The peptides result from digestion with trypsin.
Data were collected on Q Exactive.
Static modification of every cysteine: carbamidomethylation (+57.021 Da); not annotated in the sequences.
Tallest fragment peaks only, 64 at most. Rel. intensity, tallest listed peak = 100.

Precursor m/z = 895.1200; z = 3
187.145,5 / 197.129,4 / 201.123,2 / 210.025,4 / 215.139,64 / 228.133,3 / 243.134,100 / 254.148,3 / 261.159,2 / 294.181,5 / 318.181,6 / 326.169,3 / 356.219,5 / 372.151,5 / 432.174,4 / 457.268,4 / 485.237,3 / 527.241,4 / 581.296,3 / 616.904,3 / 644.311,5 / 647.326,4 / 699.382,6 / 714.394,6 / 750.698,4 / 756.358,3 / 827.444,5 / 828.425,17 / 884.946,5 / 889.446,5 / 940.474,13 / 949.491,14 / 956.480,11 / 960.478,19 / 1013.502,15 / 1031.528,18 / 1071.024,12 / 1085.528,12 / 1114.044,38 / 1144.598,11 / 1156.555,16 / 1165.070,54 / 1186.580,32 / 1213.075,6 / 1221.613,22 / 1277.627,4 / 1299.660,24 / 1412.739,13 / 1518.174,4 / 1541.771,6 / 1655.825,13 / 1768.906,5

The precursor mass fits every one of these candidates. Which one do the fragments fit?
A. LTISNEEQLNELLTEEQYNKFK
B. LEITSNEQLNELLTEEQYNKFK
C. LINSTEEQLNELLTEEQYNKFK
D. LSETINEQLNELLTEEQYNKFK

B

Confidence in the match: very strong
Fragment ions: 215.139 a2, 228.133 internal LN, 243.134 b2, 294.181 y2, 356.219 b3, 372.151 internal NEQ, 432.174 internal TSNE, 457.268 b4, 485.237 internal NEQL, 699.382 y5, 827.444 y6, 828.425 y13²⁺, 884.946 y14²⁺, 889.446 parent-NH3³⁺, 940.474 y15-NH3²⁺, 956.480 y7, 1013.502 y16²⁺, 1085.528 y8, 1114.044 y18²⁺, 1186.580 y9, 1299.660 y10, 1412.739 y11, 1541.771 y12, 1655.825 y13, 1768.906 y14